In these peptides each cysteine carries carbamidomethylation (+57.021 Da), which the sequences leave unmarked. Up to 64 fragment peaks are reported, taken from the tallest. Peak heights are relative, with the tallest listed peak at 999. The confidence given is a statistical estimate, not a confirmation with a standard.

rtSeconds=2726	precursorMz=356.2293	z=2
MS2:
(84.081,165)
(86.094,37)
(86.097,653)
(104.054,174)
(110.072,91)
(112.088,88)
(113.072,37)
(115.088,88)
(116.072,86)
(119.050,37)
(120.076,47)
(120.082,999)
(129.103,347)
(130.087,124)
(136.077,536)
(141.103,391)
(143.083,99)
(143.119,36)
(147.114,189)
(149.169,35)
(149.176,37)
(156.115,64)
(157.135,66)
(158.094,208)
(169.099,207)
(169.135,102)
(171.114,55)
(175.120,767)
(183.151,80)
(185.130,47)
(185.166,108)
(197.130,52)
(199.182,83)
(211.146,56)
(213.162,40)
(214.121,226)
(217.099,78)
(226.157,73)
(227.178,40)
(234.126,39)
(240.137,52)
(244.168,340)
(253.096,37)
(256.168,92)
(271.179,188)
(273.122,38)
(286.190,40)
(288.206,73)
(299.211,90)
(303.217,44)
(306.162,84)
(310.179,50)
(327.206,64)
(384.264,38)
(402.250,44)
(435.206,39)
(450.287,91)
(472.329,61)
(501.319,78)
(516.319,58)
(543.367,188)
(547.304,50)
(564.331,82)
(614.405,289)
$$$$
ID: PAAAILR
Certainty: probable
Elemental formula: C32H58N10O8 | Theoretical neutral mass: 710.4439 Da | Matched intensity: 40% | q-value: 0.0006 | Organism: Fusobacterium nucleatum | Order not fixed by the main ion series: A4-I5
Explained peaks: 86.10 is Imm-L/I; 112.09 is Imm-R-NH3; 141.10 is a2; 158.09 is y1-NH3; 169.10 is b2; 175.12 is y1; 214.12 is int(AAA); 240.14 is b3; 256.17 is int(AAI); 271.18 is y2-NH3; 288.21 is y2; 327.21 is int(AAAI); 384.26 is y3-NH3; 472.33 is y4; 543.37 is y5; 614.41 is y6

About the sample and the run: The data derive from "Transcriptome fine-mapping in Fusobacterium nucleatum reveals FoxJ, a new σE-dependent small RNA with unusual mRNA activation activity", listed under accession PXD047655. Derived from Fusobacterium nucleatum subsp. nucleatum ATCC 23726. Sample details: strain: ATCC 23726; material: cells; genome: NZ_CP028109.1. The peptides result from digestion with trypsin. Spectra from Orbitrap Fusion, fragmentation method HCD.